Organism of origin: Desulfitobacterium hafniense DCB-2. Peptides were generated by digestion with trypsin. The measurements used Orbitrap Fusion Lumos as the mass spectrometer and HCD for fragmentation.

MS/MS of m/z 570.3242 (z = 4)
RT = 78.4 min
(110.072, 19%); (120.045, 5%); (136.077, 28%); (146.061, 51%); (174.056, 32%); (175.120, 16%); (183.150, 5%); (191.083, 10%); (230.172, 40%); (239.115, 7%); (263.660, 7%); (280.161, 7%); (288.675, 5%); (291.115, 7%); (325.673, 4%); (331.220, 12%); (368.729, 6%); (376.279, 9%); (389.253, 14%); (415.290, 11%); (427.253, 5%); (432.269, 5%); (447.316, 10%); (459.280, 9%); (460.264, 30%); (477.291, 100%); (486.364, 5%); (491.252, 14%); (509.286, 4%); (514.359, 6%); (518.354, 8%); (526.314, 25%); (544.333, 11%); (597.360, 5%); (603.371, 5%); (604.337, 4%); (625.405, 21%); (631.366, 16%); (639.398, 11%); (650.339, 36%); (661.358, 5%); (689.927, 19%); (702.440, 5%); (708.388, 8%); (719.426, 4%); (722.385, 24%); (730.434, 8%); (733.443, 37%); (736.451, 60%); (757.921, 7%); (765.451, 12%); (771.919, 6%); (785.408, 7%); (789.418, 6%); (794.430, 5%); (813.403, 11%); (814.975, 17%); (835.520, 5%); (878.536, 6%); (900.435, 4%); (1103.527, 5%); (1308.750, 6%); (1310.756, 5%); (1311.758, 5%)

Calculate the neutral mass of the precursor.
Neutral mass = 4 × (m/z − 1.00728) = 2277.268 Da.

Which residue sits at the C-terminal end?
R, arginine.

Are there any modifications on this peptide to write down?
Yes, list a TMT 6/10/11-plex tag on the N-terminus, oxidation to kynurenine on W3 and a TMT 6/10/11-plex tag on K8.

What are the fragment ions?
175.120 y1 +R, 389.253 y3 +TL, 526.314 y4 +H, 263.660 y4(2+), 639.398 y5 +L, 736.451 y6 +P, 368.729 y6(2+), 835.520 y7 +V, 625.405 y9(2+) +GK[+229.1629], 689.927 y10(2+) +E, 733.443 y11(2+) +S, 814.975 y12(2+) +Y, 331.220 b1 +[+229.1629]-T, 460.264 b2 +E, 650.339 b3 +W[+3.9949], 813.403 b4 +Y, 900.435 b5 +S, 722.385 b8(2+) +EGK[+229.1629], 771.919 b9(2+) +V, 509.286 y4-NH3, 719.426 y6-NH3, 432.269 a2, 785.408 a4, 239.115 int HT, 415.290 int GK[+229.1629], 514.359 int GK[+229.1629]V, 544.333 int EGK[+229.1629], 631.366 int SEGK[+229.1629], 110.072 imm. H, 136.077 imm. Y, 230.172 whole tag

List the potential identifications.
[+229.1629]-TEW[+3.9949]YSEGK[+229.1629]VPLHTLR
Assignment confidence: high

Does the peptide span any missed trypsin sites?
1 missed: after K8.

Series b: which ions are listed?
b1, b2, b3, b4, b5, b8 and b9.